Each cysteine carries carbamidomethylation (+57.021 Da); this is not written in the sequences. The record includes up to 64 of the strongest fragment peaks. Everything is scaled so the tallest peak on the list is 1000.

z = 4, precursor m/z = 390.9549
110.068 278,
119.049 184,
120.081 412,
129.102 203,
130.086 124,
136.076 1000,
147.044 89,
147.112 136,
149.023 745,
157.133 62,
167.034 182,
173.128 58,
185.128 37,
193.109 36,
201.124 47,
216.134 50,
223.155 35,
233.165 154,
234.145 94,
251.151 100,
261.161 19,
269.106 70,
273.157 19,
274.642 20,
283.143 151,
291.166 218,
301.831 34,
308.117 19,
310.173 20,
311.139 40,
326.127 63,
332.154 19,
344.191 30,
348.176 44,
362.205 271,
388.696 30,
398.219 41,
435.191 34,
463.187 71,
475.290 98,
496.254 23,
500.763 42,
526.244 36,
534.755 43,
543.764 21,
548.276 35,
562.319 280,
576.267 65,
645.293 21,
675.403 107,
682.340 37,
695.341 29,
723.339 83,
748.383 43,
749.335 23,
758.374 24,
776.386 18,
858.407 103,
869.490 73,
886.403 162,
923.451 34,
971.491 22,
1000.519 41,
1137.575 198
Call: YFLHMGHLSIAGSK
Match probability: 99%
Elemental formula: C72H109N19O18S
Error: -0.9 ppm
Precursor neutral mass: 1559.790 Da
Assignments:
ion	m/z
y1	147.112
y2	234.145
y3	291.166
y4	362.205
y5	475.290
y6	562.319
y7	675.403
y9	869.490
y10	1000.519
y10^2+	500.763
y11	1137.575
b2	311.139
b6	749.335
b7	886.403
b9^2+	543.764
y1-H2O	129.102
y1-NH3	130.086
y2-H2O	216.134
y3-H2O	273.157
y4-H2O	344.191
y8-NH3^2+	398.219
b9-H2O^2+	534.755
a2	283.143
a7	858.407
int(IA-CO)	157.133
int(LS-CO)	173.128
int(IA)	185.128
int(LS)	201.124
int(LH-CO)	223.155
int(FL-CO)	233.165
int(LH)	251.151
int(FL)	261.161
int(HM)	269.106
int(HMG)	326.127
int(HMGH)	463.187
imm F	120.081
imm Y	136.076

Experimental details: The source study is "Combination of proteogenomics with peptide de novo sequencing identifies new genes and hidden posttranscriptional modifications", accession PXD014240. Material from Sordaria macrospora was analysed. Sample details: strain: R19027 (wild type); genotype: wild type; genome: PRJNA391581; material: mycelium; time: 7 days; medium: BMM liquid medium; method: trypsin digestion, pH 8. Digestion of the proteins employed trypsin.